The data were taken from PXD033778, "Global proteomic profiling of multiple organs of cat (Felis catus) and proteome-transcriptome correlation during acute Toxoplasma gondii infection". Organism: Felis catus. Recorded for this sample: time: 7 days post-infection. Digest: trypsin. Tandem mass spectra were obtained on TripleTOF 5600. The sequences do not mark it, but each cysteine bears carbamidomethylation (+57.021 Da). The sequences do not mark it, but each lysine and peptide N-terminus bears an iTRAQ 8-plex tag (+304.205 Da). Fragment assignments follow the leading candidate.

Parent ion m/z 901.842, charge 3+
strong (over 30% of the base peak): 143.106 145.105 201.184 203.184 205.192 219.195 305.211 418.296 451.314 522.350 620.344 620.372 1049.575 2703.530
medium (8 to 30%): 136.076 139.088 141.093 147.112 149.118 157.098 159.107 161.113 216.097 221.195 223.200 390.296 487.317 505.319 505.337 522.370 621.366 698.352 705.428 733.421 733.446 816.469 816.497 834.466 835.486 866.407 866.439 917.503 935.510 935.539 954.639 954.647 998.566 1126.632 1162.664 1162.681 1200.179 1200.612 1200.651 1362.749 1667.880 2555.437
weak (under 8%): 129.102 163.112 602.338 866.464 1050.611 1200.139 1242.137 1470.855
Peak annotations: 451.314: y1 +K, 522.350: y2 +A, 954.647: y3 +K, 1470.855: y7, 935.510: y11++, 418.296: b1 +I, 505.337: b2 +S, 620.344: b3 +D, 733.446: b4 +L, 935.539: b6 +TT, 1049.575: b7 +N, 1162.664: b8 +L, 1362.749: b10 +AE, 487.317: b2-H2O, 602.338: b3-H2O, 816.469: b5-H2O, 390.296: a1, 2703.530: precursor, 305.211: cleaved tag
Peptide: ISDLTTNLAEEEEKAK, probability 99%
Elemental formula: C96[13C]21H199N28[15N]3O40 | Calculated monoisotopic mass: 2702.5106 Da | Share of listed intensity explained: 42% | Cleavages seen: 13 of 15 | Taxon: Felis catus